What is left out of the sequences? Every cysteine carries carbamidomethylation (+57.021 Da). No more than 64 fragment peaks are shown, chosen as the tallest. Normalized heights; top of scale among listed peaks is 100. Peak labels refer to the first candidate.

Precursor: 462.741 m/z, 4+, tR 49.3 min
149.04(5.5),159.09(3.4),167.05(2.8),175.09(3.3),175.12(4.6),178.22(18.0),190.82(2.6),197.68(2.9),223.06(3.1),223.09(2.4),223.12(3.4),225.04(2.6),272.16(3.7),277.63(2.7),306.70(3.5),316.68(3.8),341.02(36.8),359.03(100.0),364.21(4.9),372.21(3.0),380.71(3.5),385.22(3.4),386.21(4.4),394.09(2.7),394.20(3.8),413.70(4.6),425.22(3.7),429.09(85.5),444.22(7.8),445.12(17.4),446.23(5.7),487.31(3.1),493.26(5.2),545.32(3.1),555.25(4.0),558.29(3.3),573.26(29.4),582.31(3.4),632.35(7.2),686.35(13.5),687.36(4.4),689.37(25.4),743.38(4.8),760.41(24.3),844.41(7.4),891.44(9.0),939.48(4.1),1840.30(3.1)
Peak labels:
ion	m/z
y_1+	175.12
y_3+	545.32
y_4+	632.35
y_4++	316.68
y_5+	689.37
y_6+	760.41
y_6++	380.71
y_7+	891.44
y_7++	446.23
b_4+	444.22
b_5+	573.26
b_6+	686.35
b_7++	394.20
b_8+	844.41
y_6-NH3+	743.38
b_5-H2O+	555.25
b_8-H2O++	413.70
b_9-H2O+	939.48
int. LTG	272.16
Proposed sequence: TRGEELTGLMAGSQK(gg)R (confident, 99%)
Molecular formula: C74H130N26O27S
Intensity explained: 33%
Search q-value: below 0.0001
Source protein: Synaptosomal-associated protein 47 (SNAP47, Q5SQN1)
Position in protein: 162-177
Precursor neutral mass: 1846.935 Da
Order not fixed by the main ion series: T1-E4, Q14-K15

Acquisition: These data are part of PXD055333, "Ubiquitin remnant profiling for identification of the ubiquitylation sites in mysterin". This sample is of Homo sapiens origin. Conditions of this sample: strain: HEK293T; material: cells; extract: K-ε-GG ubiquitin remnant peptide enrichment. The digesting enzyme was trypsin. The fragmentation method was HCD, and the measurements were made on Orbitrap Fusion Lumos.